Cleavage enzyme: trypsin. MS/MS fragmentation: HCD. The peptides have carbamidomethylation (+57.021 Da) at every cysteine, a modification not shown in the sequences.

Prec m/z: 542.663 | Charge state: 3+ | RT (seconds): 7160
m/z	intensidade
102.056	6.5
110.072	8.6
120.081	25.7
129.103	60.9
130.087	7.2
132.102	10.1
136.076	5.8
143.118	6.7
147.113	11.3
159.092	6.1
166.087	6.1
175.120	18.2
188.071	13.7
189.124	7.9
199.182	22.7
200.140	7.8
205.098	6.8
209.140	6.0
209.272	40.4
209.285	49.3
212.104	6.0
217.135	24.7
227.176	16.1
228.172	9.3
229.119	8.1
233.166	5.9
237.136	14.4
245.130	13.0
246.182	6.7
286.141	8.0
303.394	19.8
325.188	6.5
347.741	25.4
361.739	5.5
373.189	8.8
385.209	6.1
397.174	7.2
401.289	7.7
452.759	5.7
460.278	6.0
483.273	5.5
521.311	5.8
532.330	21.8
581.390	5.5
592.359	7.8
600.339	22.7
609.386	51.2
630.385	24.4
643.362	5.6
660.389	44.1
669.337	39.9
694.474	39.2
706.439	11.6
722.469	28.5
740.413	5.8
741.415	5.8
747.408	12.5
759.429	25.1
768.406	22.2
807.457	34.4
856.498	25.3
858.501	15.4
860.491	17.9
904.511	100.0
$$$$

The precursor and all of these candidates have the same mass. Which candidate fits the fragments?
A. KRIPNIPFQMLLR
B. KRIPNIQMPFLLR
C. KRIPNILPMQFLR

Which one? A, KRIPNIPFQMLLR. b and y ions that find a matching peak: 10 for A, 7 for B and 7 for C.

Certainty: high, 99%
Explained peaks: y7 at 904.511 | b5 at 609.386 | y5 at 660.389 | a6 at 694.474 | y6 at 807.457 | b6 at 722.469 | imm. F at 120.081 | y4 at 532.330 | y1 at 175.120 | internal-PFQ at 373.189 | b5-NH3 at 592.359 | y3 at 401.289 | internal-IPN at 325.188 | y7++ at 452.759 | y5-NH3 at 643.362 | b6++ at 361.739 | a5 at 581.390